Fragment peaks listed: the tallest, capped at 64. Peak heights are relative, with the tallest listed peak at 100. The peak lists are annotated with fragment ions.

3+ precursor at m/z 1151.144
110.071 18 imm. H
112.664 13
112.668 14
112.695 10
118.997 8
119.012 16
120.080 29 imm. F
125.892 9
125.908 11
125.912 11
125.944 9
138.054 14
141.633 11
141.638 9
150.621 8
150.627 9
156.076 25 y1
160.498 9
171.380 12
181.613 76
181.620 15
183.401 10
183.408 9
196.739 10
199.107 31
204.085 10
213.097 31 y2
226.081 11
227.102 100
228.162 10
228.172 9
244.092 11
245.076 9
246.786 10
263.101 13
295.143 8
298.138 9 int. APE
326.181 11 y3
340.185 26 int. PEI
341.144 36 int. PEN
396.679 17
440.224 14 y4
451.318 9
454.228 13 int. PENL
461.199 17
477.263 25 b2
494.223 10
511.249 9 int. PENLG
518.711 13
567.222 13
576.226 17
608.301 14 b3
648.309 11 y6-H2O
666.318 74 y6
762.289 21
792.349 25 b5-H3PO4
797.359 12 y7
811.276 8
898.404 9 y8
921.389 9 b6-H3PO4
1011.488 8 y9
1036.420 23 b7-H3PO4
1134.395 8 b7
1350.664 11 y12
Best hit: [TMTpro]-GDMS[Phospho]DEDDENEFFDAPEIITMPENLGH [99%]
Modified residues: a TMTpro tag on the N-terminus and phosphorylation on S4 | Monoisotopic mass: 3450.4118 Da | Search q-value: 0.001 | Protein: Oxysterol-binding protein 1 (OSBP, P22059) | Position in protein: 348-374 | Taxon: Homo sapiens | Measured neutral mass: 3450.410 Da

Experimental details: The sample comes from Homo sapiens. Sample details: strain: RPE1; material: cells; tmt mix: wild type and Cdh1 mutant, barasertib and untreated. enzyme=trypsin. The fragmentation method was HCD, and the measurements were made on Orbitrap Eclipse.